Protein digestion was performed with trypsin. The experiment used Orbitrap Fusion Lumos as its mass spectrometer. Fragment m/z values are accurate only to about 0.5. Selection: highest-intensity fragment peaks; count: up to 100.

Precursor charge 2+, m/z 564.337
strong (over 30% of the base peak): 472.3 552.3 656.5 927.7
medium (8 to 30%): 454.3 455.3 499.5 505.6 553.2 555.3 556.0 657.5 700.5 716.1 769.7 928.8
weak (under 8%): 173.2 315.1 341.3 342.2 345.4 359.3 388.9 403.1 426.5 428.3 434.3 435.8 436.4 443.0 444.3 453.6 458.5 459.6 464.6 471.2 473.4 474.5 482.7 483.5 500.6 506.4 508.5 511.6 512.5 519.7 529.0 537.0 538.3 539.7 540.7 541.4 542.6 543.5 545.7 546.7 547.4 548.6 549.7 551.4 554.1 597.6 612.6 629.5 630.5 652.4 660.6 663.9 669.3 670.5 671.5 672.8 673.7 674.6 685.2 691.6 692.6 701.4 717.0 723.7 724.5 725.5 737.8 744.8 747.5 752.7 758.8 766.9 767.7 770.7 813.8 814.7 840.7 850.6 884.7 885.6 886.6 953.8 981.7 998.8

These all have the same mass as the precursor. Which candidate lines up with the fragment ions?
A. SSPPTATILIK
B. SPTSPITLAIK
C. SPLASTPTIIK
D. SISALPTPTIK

Answer: D
The matched b and y ions number 4 for A, 4 for B, 4 for C and 11 for D.

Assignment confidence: secure
Labelled peaks: 656.5 -> y6, 472.3 -> b5, 927.7 -> y9, 555.3 -> precursor-H2O^2, 657.5 -> y6 isotope, 454.3 -> b5-H2O, 928.8 -> y9 isotope, 769.7 -> y7, 455.3 -> b5-H2O isotope, 341.3 -> b4-H2O, 473.4 -> b5 isotope, 770.7 -> y7 isotope, 458.5 -> y4, 359.3 -> b4, 652.4 -> b7-H2O, 173.2 -> a2, 981.7 -> b10, 850.6 -> b9-H2O